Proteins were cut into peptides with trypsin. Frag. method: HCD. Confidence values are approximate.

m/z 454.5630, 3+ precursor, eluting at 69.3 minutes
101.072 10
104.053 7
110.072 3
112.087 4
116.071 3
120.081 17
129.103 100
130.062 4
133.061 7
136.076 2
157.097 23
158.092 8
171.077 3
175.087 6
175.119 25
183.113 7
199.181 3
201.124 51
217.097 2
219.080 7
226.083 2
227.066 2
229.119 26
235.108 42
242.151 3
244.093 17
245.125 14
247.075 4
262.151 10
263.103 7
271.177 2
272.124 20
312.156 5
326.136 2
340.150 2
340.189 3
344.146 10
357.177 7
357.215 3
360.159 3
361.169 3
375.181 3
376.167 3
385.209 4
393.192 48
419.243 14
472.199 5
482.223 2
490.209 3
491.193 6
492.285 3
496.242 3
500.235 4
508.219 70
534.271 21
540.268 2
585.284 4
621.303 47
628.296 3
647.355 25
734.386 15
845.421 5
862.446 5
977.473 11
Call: GVDLDQLLDMSR (99%)
Formula: C56H96N16O21S
Calculated monoisotopic mass: 1360.6657 Da
Error: +1.1 ppm
Matched intensity: 74%
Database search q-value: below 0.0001
Observed mass: 1360.667 Da
Peaks accounted for:
101.072 10 immonium Q
104.053 7 immonium M
110.072 3 n/a
112.087 4 immonium R-17
116.071 3 n/a
120.081 17 n/a
129.103 100 a2
130.062 4 n/a
133.061 7 n/a
136.076 2 n/a
157.097 23 b2
158.092 8 y1-17
171.077 3 n/a
175.087 6 n/a
175.119 25 y1
183.113 7 n/a
199.181 3 n/a
201.124 51 internal-DL-28
217.097 2 n/a
219.080 7 internal-MS
226.083 2 n/a
227.066 2 n/a
229.119 26 internal-DL
235.108 42 n/a
242.151 3 internal-QL
244.093 17 internal-DQ
245.125 14 y2-17
247.075 4 internal-DM
262.151 10 y2
263.103 7 n/a
271.177 2 n/a
272.124 20 b3
312.156 5 n/a
326.136 2 n/a
340.150 2 n/a
340.189 3 n/a
344.146 10 internal-DLD
357.177 7 internal-LDQ
357.215 3 a4
360.159 3 internal-LDM
361.169 3 n/a
375.181 3 y3-18
376.167 3 y3-17
385.209 4 b4
393.192 48 y3
419.243 14 n/a
472.199 5 n/a
482.223 2 b5-18
490.209 3 y4-18
491.193 6 y4-17
492.285 3 n/a
496.242 3 n/a
500.235 4 b5
508.219 70 y4
534.271 21 n/a
540.268 2 n/a
585.284 4 n/a
621.303 47 y5
628.296 3 b6
647.355 25 n/a
734.386 15 y6
845.421 5 y7-17
862.446 5 y7
977.473 11 y8